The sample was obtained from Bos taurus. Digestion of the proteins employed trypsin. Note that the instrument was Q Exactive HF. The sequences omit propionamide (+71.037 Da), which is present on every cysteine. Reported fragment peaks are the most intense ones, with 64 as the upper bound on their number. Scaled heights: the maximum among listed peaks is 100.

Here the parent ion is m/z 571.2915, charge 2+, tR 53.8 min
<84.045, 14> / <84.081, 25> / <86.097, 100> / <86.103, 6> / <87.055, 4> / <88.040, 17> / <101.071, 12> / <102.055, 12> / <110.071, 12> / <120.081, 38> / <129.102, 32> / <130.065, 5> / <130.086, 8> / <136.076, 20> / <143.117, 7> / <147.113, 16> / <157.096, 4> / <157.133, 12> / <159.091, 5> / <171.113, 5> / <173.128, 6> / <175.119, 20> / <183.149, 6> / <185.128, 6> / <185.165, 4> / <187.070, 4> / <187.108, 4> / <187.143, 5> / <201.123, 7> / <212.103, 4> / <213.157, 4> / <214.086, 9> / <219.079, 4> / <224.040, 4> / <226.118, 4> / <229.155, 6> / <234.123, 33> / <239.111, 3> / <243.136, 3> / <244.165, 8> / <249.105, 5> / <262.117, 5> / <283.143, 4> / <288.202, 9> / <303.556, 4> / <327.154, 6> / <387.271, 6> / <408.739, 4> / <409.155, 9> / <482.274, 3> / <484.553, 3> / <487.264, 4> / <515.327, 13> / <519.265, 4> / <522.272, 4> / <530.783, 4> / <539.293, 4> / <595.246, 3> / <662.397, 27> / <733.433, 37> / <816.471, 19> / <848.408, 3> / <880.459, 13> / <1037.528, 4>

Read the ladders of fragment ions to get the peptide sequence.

The neutral mass of the precursor (m/z 571.2915, 2+) is 1140.568 Da.

We read the y series from the C-terminus, starting from water plus a proton (19.018):
y1 175.119: +156.101 = R
y2 288.202: +113.083 = L/I
y3 387.271: +99.069 = V
y4 515.327: +128.056 = Q
y5 662.397: +147.070 = F
y6 733.433: +71.036 = A
y7 880.459: +147.026 = M(+15.99)
The last y ion falls 261.12 short of MH+, which corresponds to tentatively F + N, order unknown

Here is the b series, read from the N-terminus and starting from a proton (1.007):
b2 262.117: +261.110 = tentatively F + N, order unknown
b3 409.155: +147.038 = M(+15.99)

From these steps alone: {261.110}M[+15.9949]AFQVLR. Read L as L or I.

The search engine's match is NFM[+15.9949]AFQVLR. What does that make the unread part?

261.110: NF, 261.111 by calculation
Whole peptide: calculated 1140.575 Da, measured 1140.568.

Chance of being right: 90%
Peak identities:
86.097  immonium L/I
120.081  immonium F
733.433  y6
234.123  a2
662.397  y5
175.119  y1
816.471  y7-CH4SO
84.045  immonium Q-NH3
515.327  y4
880.459  y7
101.071  immonium Q
409.155  b3
288.202  y2
387.271  y3
262.117  b2
539.293  p-CH4SO++
219.079  internal M[+15.9949]A
185.165  internal VL-CO
87.055  a1
213.157  internal VL